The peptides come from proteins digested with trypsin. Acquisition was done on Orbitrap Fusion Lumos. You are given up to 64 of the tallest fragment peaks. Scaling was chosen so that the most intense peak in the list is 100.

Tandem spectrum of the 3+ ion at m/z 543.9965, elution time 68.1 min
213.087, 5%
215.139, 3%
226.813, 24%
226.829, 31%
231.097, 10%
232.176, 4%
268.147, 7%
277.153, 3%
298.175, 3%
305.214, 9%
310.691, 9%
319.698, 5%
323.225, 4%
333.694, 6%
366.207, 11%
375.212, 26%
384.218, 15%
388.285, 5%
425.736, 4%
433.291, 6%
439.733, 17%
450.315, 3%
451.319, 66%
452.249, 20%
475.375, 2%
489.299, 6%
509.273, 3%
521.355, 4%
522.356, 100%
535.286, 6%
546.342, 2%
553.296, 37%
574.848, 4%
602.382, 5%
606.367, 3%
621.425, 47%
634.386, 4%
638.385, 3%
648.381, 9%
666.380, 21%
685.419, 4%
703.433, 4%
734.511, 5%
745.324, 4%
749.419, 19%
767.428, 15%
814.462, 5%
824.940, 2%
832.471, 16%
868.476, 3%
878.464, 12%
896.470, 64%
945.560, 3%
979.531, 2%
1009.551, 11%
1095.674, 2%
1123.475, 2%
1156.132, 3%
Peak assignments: int. TE-H2O (213.087), int. TL (215.139), int. TE (231.097), whole tag (305.214), y1 (451.319), b1 (452.249), b2-CH4SO (489.299), y2 (522.356), b2-H2O (535.286), b2 (553.296), b3-CH4SO (602.382), y3 (621.425), a3 (638.385), b3 (666.380), b4-CH4SO (703.433), y4 (734.511), b4-H2O (749.419), b4 (767.428), b5-CH4SO (832.471), a5 (868.476), b5-H2O (878.464), b5 (896.470), b6-CH4SO (945.560), b6 (1009.551)
Potential peptides:
1) [+304.2071]-M[+15.9949]TLTEIVAK[+304.2071] - very high, 99%
Mods: a TMTpro tag on the N-terminus, oxidation on M1 and a TMTpro tag on K9
Calculated mass: 1628.9668 Da
Mass error: +0.5 ppm
Backbone bonds with an ion: 8 of 8
Precursor neutral mass: 1628.968 Da
Residues whose order the peaks leave open: none